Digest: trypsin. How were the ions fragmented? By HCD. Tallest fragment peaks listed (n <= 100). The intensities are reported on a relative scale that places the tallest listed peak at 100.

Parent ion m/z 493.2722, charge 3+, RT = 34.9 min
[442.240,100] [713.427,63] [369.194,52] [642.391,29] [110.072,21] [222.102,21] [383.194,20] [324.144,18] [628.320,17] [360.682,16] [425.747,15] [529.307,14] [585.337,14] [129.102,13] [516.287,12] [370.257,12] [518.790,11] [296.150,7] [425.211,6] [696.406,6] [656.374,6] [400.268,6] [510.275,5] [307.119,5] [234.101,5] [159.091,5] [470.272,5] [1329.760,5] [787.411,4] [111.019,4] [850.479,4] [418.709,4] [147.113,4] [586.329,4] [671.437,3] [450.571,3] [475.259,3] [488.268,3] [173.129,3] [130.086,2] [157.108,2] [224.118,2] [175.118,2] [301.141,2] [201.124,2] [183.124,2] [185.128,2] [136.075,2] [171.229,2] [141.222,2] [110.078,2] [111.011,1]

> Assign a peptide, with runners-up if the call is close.
RAVDWHALERPK, probability 0.99

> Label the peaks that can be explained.
m/z 110.072: H immonium
m/z 129.102: y1-H2O
m/z 130.086: y1-NH3
m/z 147.113: y1
m/z 159.091: W immonium
m/z 185.128: int(AL)
m/z 296.150: int(WH-CO)
m/z 324.144: int(WH)
m/z 383.194: b6 2+
m/z 400.268: y3
m/z 418.709: b7 2+
m/z 425.211: b4-NH3
m/z 425.747: y7 2+
m/z 442.240: b4
m/z 470.272: int(ALER)
m/z 475.259: b8 2+
m/z 510.275: y8-NH3 2+
m/z 518.790: y8 2+
m/z 529.307: y4
m/z 628.320: b5
m/z 642.391: y5
m/z 696.406: y6-NH3
m/z 713.427: y6
m/z 850.479: y7